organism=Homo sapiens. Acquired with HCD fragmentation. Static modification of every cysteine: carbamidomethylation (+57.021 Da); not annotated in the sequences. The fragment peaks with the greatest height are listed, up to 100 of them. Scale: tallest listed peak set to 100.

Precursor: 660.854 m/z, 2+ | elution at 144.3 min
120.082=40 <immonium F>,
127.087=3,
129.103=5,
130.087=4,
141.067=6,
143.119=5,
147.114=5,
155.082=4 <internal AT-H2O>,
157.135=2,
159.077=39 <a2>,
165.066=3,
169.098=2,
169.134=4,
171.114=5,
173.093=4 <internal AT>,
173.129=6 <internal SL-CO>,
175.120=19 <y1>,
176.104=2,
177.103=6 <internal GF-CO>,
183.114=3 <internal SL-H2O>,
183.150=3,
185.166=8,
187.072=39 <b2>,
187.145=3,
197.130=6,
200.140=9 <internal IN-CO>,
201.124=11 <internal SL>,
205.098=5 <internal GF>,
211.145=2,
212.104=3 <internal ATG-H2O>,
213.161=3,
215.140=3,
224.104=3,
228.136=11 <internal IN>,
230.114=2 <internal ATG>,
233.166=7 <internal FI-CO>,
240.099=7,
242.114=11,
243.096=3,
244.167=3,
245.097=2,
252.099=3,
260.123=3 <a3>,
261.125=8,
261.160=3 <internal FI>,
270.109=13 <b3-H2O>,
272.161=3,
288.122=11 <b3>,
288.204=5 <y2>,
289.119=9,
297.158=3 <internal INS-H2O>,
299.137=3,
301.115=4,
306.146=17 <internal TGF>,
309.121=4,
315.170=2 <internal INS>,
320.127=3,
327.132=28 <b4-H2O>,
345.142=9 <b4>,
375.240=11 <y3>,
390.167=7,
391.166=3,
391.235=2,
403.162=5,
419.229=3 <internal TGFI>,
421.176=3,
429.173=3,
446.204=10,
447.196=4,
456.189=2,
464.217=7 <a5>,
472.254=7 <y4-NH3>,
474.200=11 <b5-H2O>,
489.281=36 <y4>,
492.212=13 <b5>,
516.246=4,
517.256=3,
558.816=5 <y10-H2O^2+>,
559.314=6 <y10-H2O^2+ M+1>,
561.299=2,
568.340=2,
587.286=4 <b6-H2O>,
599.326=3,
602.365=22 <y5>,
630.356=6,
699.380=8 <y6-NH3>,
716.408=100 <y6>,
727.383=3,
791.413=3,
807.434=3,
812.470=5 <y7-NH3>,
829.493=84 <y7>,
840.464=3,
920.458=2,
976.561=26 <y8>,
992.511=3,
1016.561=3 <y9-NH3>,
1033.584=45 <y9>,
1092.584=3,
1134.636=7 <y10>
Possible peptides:
  DATGFININSLR [0.99]
Modified residues: none | Elemental formula: C57H93N17O19 | Calculated mass: 1319.6834 Da | Intensity explained: 76% | Bonds covered: 10 of 11 | Species: Homo sapiens | Precursor neutral mass: 1319.693 Da